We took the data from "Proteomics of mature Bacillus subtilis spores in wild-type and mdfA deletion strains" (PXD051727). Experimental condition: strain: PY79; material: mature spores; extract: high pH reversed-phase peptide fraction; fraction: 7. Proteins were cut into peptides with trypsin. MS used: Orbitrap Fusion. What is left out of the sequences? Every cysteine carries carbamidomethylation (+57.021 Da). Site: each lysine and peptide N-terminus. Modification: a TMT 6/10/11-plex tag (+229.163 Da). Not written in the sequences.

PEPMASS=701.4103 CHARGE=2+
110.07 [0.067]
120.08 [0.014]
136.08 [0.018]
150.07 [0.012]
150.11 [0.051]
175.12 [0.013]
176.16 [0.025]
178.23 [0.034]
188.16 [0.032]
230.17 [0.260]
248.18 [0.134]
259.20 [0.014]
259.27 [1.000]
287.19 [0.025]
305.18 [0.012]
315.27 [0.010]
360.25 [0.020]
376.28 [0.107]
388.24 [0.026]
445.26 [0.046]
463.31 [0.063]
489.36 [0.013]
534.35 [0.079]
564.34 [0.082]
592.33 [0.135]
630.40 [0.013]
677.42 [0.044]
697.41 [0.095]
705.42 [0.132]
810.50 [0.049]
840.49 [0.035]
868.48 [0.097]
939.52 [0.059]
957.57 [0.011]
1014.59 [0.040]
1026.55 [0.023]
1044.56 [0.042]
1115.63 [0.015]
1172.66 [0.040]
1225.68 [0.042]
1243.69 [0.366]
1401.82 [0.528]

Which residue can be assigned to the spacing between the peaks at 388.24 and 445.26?
The gap comes to 57.02. The residue that fits is glycine (G), residue mass 57.02.

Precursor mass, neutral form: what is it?
That works out to 1400.806 Da: (m/z − 1.00728) × 2.

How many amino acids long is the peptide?
It has 9 residues.

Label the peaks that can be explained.
376.28 (y1 +K) | 463.31 (y2 +S) | 534.35 (y3 +A) | 697.41 (y4 +Y) | 810.50 (y5 +L) | 957.57 (y6 +F) | 1014.59 (y7 +G) | 1115.63 (y8 +T) | 287.19 (b1 +G) | 388.24 (b2 +T) | 445.26 (b3 +G) | 592.33 (b4 +F) | 705.42 (b5 +L) | 868.48 (b6 +Y) | 939.52 (b7 +A) | 1026.55 (b8 +S) | 259.20 (a1) | 360.25 (a2) | 564.34 (a4) | 677.42 (a5) | 840.49 (a6) | 1401.82 (precursor) | 120.08 (imm(F)) | 136.08 (imm(Y)) | 230.17 (whole tag)

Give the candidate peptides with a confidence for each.
GTGFLYASK, probability 0.99